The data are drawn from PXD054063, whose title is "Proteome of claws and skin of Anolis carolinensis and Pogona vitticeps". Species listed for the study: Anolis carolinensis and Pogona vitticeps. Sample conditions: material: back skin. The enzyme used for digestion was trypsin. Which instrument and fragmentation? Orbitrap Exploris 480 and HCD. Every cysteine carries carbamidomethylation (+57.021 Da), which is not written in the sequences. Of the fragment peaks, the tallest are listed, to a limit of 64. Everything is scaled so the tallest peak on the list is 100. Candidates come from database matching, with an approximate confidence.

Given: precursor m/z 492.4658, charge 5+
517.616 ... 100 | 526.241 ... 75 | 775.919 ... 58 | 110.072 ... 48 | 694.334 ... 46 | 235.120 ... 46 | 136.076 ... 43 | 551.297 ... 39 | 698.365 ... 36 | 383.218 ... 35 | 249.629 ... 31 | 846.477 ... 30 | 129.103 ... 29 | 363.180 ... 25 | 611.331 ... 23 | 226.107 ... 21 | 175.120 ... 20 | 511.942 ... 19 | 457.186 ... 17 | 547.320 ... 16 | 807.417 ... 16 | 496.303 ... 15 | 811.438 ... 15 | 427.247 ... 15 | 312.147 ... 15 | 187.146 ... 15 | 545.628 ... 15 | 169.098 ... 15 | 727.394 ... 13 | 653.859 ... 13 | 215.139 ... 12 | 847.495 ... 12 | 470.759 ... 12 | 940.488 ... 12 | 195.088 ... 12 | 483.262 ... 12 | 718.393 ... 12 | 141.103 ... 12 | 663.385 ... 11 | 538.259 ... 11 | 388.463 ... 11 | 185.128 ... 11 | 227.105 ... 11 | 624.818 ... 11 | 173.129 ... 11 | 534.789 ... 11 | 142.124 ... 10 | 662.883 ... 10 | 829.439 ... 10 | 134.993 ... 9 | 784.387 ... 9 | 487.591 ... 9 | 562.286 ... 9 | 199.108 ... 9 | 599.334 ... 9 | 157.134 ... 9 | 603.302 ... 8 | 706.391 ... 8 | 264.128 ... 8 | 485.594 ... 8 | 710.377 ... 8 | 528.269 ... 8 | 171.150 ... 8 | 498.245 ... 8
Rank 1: PHQYPALTPEQKKELSDIAHR
Probability correct: 99%
Mods: none | Mass error: +6.6 ppm | Share of listed intensity explained: 67% | Bonds covered: 17 of 20 | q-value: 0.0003 | Protein: Fructose-bisphosphate aldolase (ALDOA, A0A6J0U140) | Observed mass: 2457.293 Da | Residues the ladder does not order: P1-H2, Q11-K12, A19-H20
Fragment matches: 175.120 (y1 +R), 383.218 (y3 +AH), 496.303 (y4 +I), 611.331 (y5 +D), 698.365 (y6 +S), 811.438 (y7 +L), 940.488 (y8 +E), 534.789 (y9 2+ +K), 662.883 (y11 2+ +QK), 727.394 (y12 2+ +E), 775.919 (y13 2+ +P), 517.616 (y13 3+), 551.297 (y14 3+ +T), 235.120 (b2 +PH), 363.180 (b3 +Q), 526.241 (b4 +Y), 312.147 (b5 2+ +P), 694.334 (b6 +A), 807.417 (b7 +L), 653.859 (y11-H2O 2+), 718.393 (y12-H2O 2+), 498.245 (a4), 141.103 (int(PA-CO)), 157.134 (int(AL-CO)), 169.098 (int(PA)), 185.128 (int(AL)), 187.146 (int(LT-CO)), 199.108 (int(TP)), 215.139 (int(LT)), 227.105 (int(PE)), 110.072 (immonium H), 136.076 (immonium Y), 663.385 (y11 2+ 13C)